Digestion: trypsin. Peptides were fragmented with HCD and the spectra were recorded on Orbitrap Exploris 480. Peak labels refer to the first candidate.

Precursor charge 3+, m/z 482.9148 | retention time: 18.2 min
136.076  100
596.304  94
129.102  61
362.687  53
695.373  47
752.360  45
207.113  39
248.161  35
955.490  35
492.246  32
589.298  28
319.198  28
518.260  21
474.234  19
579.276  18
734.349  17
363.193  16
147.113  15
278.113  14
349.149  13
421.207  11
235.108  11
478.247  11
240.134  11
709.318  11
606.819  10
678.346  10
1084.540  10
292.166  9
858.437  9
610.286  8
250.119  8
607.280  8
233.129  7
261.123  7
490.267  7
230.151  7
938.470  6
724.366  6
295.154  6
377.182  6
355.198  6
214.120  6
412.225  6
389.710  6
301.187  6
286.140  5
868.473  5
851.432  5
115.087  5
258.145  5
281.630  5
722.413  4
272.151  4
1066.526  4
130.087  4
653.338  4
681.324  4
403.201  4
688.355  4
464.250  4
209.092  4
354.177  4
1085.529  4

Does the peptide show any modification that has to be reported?
No, none to report.

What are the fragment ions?
y1 +K at 147.113; y2 +T at 248.161; y3 +A at 319.198; y5 +NY at 596.304; y6 +V at 695.373; y7 +Y at 858.437; y8 +P at 955.490; y8(2+) at 478.247; y9 +E at 1084.540; y10(2+) +K at 606.819; y11(2+) +Y at 688.355; b2 +AY at 235.108; b4 +KE at 492.246; b5 +P at 589.298; b5(2+) at 295.154; b6 +Y at 752.360; b7 +V at 851.432; y1-H2O at 129.102; y1-NH3 at 130.087; y2-H2O at 230.151; y3-H2O at 301.187; y4-H2O at 464.250; y5-NH3 at 579.276; y6-NH3 at 678.346; y7-NH3(2+) at 421.207; y8-NH3 at 938.470; y9-H2O at 1066.526; b4-H2O at 474.234; b6-H2O at 734.349; a2 at 207.113; a6 at 724.366; internal VN at 214.120; internal PY-CO at 233.129; internal KE-H2O at 240.134; internal NY-CO at 250.119; internal KE at 258.145; internal PY at 261.123; internal NY at 278.113; internal YK at 292.166; internal NYA at 349.149; internal KEP at 355.198; internal YVN at 377.182; internal YKEP at 518.260; immonium Y at 136.076

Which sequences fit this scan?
{"AYKEPYVNYATK": 0.99}

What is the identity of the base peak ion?
m/z 136.076 is due to immonium Y, that is, the immonium ion of tyrosine.